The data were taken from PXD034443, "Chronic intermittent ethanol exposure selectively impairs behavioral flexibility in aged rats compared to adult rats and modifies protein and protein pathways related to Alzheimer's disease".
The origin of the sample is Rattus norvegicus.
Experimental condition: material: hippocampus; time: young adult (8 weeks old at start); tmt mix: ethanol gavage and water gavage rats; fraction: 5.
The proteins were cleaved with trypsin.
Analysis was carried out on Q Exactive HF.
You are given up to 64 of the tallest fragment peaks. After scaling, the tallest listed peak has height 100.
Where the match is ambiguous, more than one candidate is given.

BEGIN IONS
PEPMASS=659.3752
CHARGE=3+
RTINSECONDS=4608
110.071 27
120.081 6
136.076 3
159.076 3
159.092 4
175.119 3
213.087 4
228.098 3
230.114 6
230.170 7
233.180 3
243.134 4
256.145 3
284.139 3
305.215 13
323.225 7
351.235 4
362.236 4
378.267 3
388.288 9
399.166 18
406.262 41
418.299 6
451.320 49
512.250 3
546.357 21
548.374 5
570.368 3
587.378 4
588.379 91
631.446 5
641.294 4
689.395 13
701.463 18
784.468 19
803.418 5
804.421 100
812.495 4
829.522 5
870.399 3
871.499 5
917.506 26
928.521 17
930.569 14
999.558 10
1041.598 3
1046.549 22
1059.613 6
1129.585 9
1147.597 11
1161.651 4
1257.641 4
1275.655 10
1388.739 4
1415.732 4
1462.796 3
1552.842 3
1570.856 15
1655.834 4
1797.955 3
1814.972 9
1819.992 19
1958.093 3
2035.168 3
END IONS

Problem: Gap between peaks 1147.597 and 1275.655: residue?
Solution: The residue matching the gap of 128.058 is glutamine (Q), residue mass 128.059.

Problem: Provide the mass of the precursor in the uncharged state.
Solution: Subtract 1.00728 from the m/z and multiply the result by 3: 1975.104 Da.

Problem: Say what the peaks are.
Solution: 110.071: immonium H; 159.092: immonium W; 230.114: internal TQ; 243.134: internal IE; 256.145: internal PW-CO; 284.139: internal PW; 305.215: cleaved tag; 351.235: y3++; 378.267: a1; 399.166: internal PWD; 406.262: b1; 451.320: y1; 512.250: internal PWDI; 570.368: y2-H2O; 588.379: y2; 641.294: internal PWDIE; 689.395: b3; 701.463: y3; 804.421: b4; 812.495: y4-NH3; 829.522: y4; 917.506: b5; 930.569: y5; 1041.598: y6-H2O; 1046.549: b6; 1059.613: y6; 1129.585: b7-H2O; 1147.597: b7; 1257.641: b8-H2O; 1275.655: b8; 1388.739: b9; 1552.842: y10-H2O; 1570.856: y10

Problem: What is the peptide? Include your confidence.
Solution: (tmtpro)-TPWDIETQIHK(tmtpro)
Posterior probability: 0.99

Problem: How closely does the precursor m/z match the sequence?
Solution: Computed m/z 659.3747, giving +0.7 ppm error.

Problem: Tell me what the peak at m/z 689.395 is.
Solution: Peak at m/z 689.395, assigned b3: the first 3 residues (TPW), charge 1+.

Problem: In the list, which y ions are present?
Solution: y1, y2, y3, y4, y5, y6 and y10.